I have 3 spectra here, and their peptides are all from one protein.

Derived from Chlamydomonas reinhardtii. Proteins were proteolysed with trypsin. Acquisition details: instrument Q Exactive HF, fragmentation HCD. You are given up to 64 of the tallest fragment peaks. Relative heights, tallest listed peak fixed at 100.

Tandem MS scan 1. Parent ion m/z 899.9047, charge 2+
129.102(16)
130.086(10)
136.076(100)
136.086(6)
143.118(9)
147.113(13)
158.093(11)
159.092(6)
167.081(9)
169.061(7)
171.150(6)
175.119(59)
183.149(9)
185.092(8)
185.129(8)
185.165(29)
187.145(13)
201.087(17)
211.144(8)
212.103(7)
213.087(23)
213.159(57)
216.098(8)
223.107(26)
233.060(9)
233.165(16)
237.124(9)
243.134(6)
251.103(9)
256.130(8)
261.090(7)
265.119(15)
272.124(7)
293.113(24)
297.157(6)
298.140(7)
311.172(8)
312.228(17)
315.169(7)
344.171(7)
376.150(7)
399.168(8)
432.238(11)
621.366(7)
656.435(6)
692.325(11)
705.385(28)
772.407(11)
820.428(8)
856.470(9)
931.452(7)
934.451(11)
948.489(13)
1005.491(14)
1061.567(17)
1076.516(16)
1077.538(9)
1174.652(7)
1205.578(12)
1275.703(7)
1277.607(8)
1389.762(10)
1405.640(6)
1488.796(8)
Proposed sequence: ETYEAEAALEMEAWR - 99%
Peak identities:
129.102(16) [?]
130.086(10) [?]
136.076(100) [imm. Y]
136.086(6) [?]
143.118(9) [?]
147.113(13) [?]
158.093(11) [y1-NH3]
159.092(6) [imm. W]
167.081(9) [?]
169.061(7) [?]
171.150(6) [?]
175.119(59) [y1]
183.149(9) [?]
185.092(8) [?]
185.129(8) [?]
185.165(29) [?]
187.145(13) [?]
201.087(17) [?]
211.144(8) [?]
212.103(7) [?]
213.087(23) [b2-H2O]
213.159(57) [?]
216.098(8) [?]
223.107(26) [?]
233.060(9) [?]
233.165(16) [?]
237.124(9) [?]
243.134(6) [?]
251.103(9) [?]
256.130(8) [?]
261.090(7) [?]
265.119(15) [?]
272.124(7) [int AEA]
293.113(24) [?]
297.157(6) [?]
298.140(7) [?]
311.172(8) [?]
312.228(17) [?]
315.169(7) [?]
344.171(7) [y2-NH3]
376.150(7) [b3-H2O]
399.168(8) [?]
432.238(11) [y3]
621.366(7) [?]
656.435(6) [?]
692.325(11) [y5]
705.385(28) [?]
772.407(11) [?]
820.428(8) [?]
856.470(9) [?]
931.452(7) [?]
934.451(11) [y7]
948.489(13) [?]
1005.491(14) [y8]
1061.567(17) [?]
1076.516(16) [y9]
1077.538(9) [?]
1174.652(7) [?]
1205.578(12) [y10]
1275.703(7) [?]
1277.607(8) [?]
1389.762(10) [?]
1405.640(6) [y12]
1488.796(8) [?]

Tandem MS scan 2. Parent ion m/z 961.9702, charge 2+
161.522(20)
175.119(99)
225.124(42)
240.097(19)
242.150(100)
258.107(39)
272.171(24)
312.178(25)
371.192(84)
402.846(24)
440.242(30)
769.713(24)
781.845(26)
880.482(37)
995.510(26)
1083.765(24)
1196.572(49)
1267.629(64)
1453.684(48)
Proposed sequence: LQEVADASNDAQQIQHR - 99%
Peak identities:
161.522(20) [?]
175.119(99) [y1]
225.124(42) [b2-NH3]
240.097(19) [int QE-H2O]
242.150(100) [b2]
258.107(39) [int QE]
272.171(24) [?]
312.178(25) [y2]
371.192(84) [b3]
402.846(24) [?]
440.242(30) [y3]
769.713(24) [?]
781.845(26) [?]
880.482(37) [y7]
995.510(26) [y8]
1083.765(24) [?]
1196.572(49) [y10]
1267.629(64) [y11]
1453.684(48) [y13]

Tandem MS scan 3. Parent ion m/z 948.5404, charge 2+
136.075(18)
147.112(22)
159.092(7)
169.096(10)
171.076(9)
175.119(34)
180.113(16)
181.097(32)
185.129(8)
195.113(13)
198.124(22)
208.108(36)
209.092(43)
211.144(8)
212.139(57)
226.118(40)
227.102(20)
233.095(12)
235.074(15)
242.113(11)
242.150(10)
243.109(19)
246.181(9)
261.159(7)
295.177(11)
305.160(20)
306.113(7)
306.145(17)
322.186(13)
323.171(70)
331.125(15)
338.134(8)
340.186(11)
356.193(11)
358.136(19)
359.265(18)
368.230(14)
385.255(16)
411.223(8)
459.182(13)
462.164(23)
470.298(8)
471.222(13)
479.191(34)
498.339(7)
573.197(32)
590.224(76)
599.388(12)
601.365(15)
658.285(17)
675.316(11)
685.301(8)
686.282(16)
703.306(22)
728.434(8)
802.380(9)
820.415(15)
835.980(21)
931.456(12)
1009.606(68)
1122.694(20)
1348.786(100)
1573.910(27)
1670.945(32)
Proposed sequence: QPPPQPELPAIETLPLR - 99%
Peak identities:
136.075(18) [?]
147.112(22) [?]
159.092(7) [?]
169.096(10) [int PA]
171.076(9) [?]
175.119(34) [y1]
180.113(16) [?]
181.097(32) [?]
185.129(8) [int AI]
195.113(13) [int PP]
198.124(22) [a2]
208.108(36) [b2-H2O]
209.092(43) [b2-NH3]
211.144(8) [int LP]
212.139(57) [?]
226.118(40) [b2]
227.102(20) [int PE]
233.095(12) [?]
235.074(15) [?]
242.113(11) [?]
242.150(10) [?]
243.109(19) [?]
246.181(9) [?]
261.159(7) [?]
295.177(11) [a3]
305.160(20) [b3-H2O]
306.113(7) [?]
306.145(17) [b3-NH3]
322.186(13) [?]
323.171(70) [b3]
331.125(15) [?]
338.134(8) [?]
340.186(11) [int PEL]
356.193(11) [?]
358.136(19) [?]
359.265(18) [?]
368.230(14) [y3-NH3]
385.255(16) [y3]
411.223(8) [int ELPA]
459.182(13) [?]
462.164(23) [?]
470.298(8) [?]
471.222(13) [?]
479.191(34) [?]
498.339(7) [y4]
573.197(32) [?]
590.224(76) [?]
599.388(12) [y5]
601.365(15) [?]
658.285(17) [?]
675.316(11) [?]
685.301(8) [?]
686.282(16) [?]
703.306(22) [?]
728.434(8) [y6]
802.380(9) [?]
820.415(15) [?]
835.980(21) [y15^2]
931.456(12) [?]
1009.606(68) [y9]
1122.694(20) [y10]
1348.786(100) [y12]
1573.910(27) [y14]
1670.945(32) [y15]

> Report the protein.
Central pair complex 1 (CPC1, Q6J4H1).